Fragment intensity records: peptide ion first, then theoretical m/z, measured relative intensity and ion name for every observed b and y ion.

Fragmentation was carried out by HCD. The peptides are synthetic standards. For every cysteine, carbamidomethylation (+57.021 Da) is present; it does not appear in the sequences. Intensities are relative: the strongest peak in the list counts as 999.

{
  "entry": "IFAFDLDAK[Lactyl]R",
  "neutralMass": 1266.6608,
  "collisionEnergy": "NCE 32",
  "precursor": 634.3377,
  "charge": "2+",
  "m_z": [175.119,261.160,332.197,375.235,395.209,446.272,547.282,561.299,577.796,674.383,707.376,789.410,936.479,1007.516,1154.584],
  "y": [624,999,442,67,15,333,56,419,35,287,29,369,649,867,79],
  "ion": ["y1","b2","b3","y2","y6++","y3","b9++","y4","y9++","y5","b6","y6","y7","y8","y9"]
}

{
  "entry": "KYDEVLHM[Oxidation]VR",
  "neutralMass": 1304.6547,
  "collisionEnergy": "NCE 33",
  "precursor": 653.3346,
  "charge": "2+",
  "m_z": [175.119,274.187,292.166,407.193,421.223,450.242,507.755,536.235,558.282,589.287,635.304,671.366,748.388,770.434,885.446,899.477,1014.504,1177.567],
  "y": [747,194,289,568,365,67,207,170,851,350,148,836,233,408,187,511,999,759],
  "ion": ["y1","y2","b2","b3","y3","y7++","y8++","b4","y4","y9++","b5","y5","b6","y6","b7","y7","y8","y9"]
}

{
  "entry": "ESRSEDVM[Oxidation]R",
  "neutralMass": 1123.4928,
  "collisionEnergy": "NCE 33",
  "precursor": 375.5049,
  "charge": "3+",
  "m_z": [175.119,217.082,373.183,460.215,704.285],
  "y": [999,60,63,226,391],
  "ion": ["y1","b2","b3","b4","b6"]
}

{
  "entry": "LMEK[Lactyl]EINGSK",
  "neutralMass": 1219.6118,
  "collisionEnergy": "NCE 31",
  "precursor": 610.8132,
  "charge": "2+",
  "m_z": [147.113,234.145,245.132,291.166,324.172,352.170,374.174,405.209,424.230,488.751,518.293,554.271,574.291,647.336,703.333,816.417,847.452,976.495,987.482,1074.514,1107.535],
  "y": [267,105,457,254,3,13,82,489,52,71,351,252,71,542,70,27,518,999,4,7,222],
  "ion": ["y1","y2","b2","y3","y6++","b5++","b3","y4","y7++","y8++","y5","y9++","b4","y6","b5","b6","y7","y8","b8","b9","y9"]
}

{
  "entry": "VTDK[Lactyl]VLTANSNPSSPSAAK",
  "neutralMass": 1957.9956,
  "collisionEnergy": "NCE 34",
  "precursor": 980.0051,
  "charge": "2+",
  "m_z": [147.113,201.123,218.150,316.150,473.235,473.272,516.266,560.304,615.335,744.389,858.432,945.464,1059.506,1130.544,1231.591,1344.675,1443.744],
  "y": [155,186,72,360,82,999,823,303,200,983,103,187,365,534,627,381,148],
  "ion": ["y1","b2","y2","b3","y10++","y5","b4","y6","b5","y8","y9","y10","y11","y12","y13","y14","y15"]
}

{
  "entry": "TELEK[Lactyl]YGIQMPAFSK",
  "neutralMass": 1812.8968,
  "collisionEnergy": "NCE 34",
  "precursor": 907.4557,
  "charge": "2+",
  "m_z": [147.113,231.098,234.145,344.182,381.213,549.303,680.344,978.508,1141.571,1583.814],
  "y": [232,617,144,132,265,999,235,428,395,119],
  "ion": ["y1","b2","y2","b3","y3","y5","y6","y9","y10","y13"]
}